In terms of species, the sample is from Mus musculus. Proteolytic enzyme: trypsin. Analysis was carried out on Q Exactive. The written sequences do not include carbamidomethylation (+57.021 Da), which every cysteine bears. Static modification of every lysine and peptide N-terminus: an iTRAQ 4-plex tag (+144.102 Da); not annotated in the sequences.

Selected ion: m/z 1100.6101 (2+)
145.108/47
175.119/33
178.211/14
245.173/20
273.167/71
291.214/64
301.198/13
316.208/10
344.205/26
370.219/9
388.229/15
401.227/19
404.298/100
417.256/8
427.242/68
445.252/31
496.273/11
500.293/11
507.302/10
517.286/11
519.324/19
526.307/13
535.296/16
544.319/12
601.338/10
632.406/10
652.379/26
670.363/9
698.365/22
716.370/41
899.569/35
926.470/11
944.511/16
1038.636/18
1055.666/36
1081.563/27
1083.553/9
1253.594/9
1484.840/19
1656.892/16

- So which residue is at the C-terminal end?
  K, lysine.

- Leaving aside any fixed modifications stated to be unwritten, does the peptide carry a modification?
  No, none to report.

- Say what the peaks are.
  291.214 y1 | 404.298 y2 | 519.324 y3 | 632.406 y4 | 899.569 y7 | 1055.666 y8 | 1484.840 y12 | 1656.892 y14 | 273.167 b1 | 344.205 b2 | 445.252 b3 | 544.319 b4 | 601.338 b5 | 716.370 b6 | 1038.636 y8-NH3 | 427.242 b3-H2O | 526.307 b4-H2O | 698.365 b6-H2O | 245.173 a1 | 316.208 a2 | 417.256 a3 | 496.273 int. PGLLD | 145.108 cleaved tag

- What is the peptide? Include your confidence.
  QATVGDVNTDRPGLLDLK 99%

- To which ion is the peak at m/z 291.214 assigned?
  The ion y1 accounts for m/z 291.214: the last residue (K), charge 1+.

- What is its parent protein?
  Acyl-CoA-binding protein (Dbi, P31786), residues 34 to 51.